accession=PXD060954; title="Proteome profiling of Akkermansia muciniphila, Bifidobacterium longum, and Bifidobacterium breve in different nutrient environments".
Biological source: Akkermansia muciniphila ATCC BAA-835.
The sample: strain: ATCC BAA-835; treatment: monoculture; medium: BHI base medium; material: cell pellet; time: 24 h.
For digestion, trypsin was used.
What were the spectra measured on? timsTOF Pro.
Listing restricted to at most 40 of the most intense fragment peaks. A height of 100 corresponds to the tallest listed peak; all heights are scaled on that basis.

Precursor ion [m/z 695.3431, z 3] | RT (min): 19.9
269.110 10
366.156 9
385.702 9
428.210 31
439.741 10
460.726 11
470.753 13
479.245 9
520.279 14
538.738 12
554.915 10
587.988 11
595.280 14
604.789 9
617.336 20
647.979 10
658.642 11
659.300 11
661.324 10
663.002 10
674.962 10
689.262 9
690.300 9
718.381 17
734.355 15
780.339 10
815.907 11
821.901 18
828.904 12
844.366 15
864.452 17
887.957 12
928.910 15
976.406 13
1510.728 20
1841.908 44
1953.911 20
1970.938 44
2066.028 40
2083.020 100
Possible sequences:
1) LEGVDHILLDNM[Oxidation]TPEMLK 0.90
Modified residues: oxidation on M12 | Molecular formula: C90H150N22O30S2 | Calculated monoisotopic mass: 2083.0330 Da | Precursor mass error: -12.2 ppm | Explained intensity: 28% | Backbone bonds with an ion: 5 of 17 | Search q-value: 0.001 | Taxon: Akkermansia muciniphila | Residues the ladder does not order: G3-M12, E15-K18
Peaks accounted for: {"1841.91": "y16+", "1970.94": "y17+", "1953.91": "y17-NH3+", "617.34": "y5+", "718.38": "y6+", "734.36": "b13++", "595.28": "y10-H2O++", "520.28": "y4+", "538.74": "y9-H2O++"}